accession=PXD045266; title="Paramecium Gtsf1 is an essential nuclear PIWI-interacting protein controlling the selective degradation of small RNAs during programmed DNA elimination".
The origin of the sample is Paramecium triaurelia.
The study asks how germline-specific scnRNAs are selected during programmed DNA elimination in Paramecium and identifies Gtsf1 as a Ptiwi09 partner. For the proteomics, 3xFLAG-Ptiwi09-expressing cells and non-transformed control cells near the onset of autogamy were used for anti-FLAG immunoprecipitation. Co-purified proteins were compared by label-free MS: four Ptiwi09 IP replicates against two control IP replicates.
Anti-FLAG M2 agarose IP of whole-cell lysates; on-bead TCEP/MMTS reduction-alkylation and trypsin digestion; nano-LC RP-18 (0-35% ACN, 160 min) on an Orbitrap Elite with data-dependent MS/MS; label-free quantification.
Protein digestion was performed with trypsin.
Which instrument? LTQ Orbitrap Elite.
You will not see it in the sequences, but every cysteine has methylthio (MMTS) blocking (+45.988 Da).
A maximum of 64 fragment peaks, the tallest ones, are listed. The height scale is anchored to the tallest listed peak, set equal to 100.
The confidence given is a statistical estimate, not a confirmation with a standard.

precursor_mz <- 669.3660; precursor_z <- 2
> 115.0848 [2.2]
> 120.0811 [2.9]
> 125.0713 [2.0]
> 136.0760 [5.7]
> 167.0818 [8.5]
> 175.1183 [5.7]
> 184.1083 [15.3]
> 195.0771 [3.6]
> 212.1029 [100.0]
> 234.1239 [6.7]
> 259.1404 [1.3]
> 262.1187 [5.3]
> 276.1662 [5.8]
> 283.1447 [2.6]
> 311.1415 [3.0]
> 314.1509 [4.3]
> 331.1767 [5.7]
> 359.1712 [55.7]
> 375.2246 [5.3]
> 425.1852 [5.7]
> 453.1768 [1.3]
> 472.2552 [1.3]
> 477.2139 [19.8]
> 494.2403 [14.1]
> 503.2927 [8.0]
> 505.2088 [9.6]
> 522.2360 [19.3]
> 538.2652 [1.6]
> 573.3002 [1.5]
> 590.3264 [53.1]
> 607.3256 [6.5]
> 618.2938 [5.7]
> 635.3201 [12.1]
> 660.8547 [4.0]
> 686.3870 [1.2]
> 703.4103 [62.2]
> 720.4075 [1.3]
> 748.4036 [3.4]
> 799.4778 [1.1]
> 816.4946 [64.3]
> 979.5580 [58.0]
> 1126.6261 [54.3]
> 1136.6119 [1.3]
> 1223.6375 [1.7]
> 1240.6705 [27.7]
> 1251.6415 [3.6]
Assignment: PNFYLISQVTR
Assignment confidence: 0.99
Mods: none
Theoretical neutral mass: 1336.7139 Da
Share of listed intensity explained: 93%
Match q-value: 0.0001
Observed mass: 1336.717 Da
Residues whose order the peaks leave open: Q8-V9
Interpreted peaks: 120.0811 is imm. F, 136.0760 is imm. Y, 175.1183 is y1, 184.1083 is a2, 195.0771 is b2-NH3, 212.1029 is b2, 234.1239 is internal NF-CO, 259.1404 is y2-NH3, 262.1187 is internal NF, 276.1662 is y2, 283.1447 is internal FY-CO, 311.1415 is internal FY, 331.1767 is a3, 359.1712 is b3, 425.1852 is internal NFY, 494.2403 is a4, 503.2927 is y4, 505.2088 is b4-NH3, 522.2360 is b4, 538.2652 is internal NFYL, 573.3002 is y5-NH3, 590.3264 is y5, 607.3256 is a5, 618.2938 is b5-NH3, 635.3201 is b5, 660.8547 is p-NH3^2+, 686.3870 is y6-NH3, 703.4103 is y6, 720.4075 is a6, 748.4036 is b6, 816.4946 is y7, 979.5580 is y8, 1126.6261 is y9, 1223.6375 is y10-NH3, 1240.6705 is y10